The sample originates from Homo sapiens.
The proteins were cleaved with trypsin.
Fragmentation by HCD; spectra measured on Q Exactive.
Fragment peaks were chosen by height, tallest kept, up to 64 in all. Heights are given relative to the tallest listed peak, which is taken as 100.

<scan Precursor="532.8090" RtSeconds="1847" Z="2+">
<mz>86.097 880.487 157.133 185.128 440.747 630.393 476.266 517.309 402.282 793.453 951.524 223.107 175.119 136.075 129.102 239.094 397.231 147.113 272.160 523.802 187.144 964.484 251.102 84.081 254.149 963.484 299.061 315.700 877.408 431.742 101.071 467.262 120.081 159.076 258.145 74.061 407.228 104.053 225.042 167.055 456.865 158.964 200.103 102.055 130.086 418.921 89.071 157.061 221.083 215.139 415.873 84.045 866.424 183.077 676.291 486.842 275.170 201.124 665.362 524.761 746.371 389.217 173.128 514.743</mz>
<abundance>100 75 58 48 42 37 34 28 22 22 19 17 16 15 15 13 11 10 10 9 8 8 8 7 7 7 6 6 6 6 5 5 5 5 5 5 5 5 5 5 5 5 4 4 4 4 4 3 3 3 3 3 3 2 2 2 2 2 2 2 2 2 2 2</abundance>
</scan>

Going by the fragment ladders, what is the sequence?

The precursor's neutral mass is 1063.603 Da, given m/z 532.8090 and charge 2+.

y ions read from the C-terminal end; the starting point is water plus a proton (19.018):
y1 175.119: +156.101 = R
y3 402.282: +227.163 = possibly K + V (order not shown)
y4 517.309: +115.027 = D
y5 630.393: +113.084 = L/I
y6 793.453: +163.060 = Y
y7 880.487: +87.034 = S
y8 951.524: +71.037 = A
Interval from the last y ion to the full peptide (MH+): 113.09 = L/I

Reading from the N-terminal end, the b series starts at a proton (1.007):
b2 185.128: +184.121 = possibly A + L/I (order not shown)
b3 272.160: +87.032 = S

Together the steps give LASYLD<gap 227.163>R, with each open stretch written as its mass. Read L as L or I.

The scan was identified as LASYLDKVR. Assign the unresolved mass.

227.163 = KV (calculated 227.163)
Whole peptide: calculated 1063.603 Da, measured 1063.603.

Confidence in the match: 0.99
Identified fragments:
- 84.08: Imm-K-NH3
- 86.10: Imm-L/I
- 136.08: Imm-Y
- 157.13: a2
- 159.08: AS internal
- 175.12: y1
- 185.13: b2
- 223.11: SY-CO internal
- 251.10: SY internal
- 254.15: b3-H2O
- 272.16: b3
- 315.70: y5^2
- 397.23: y6^2
- 402.28: y3
- 431.74: y7-H2O^2
- 440.75: y7^2
- 467.26: y8-H2O^2
- 476.27: y8^2
- 517.31: y4
- 523.80: p-H2O^2
- 630.39: y5
- 793.45: y6
- 880.49: y7
- 951.52: y8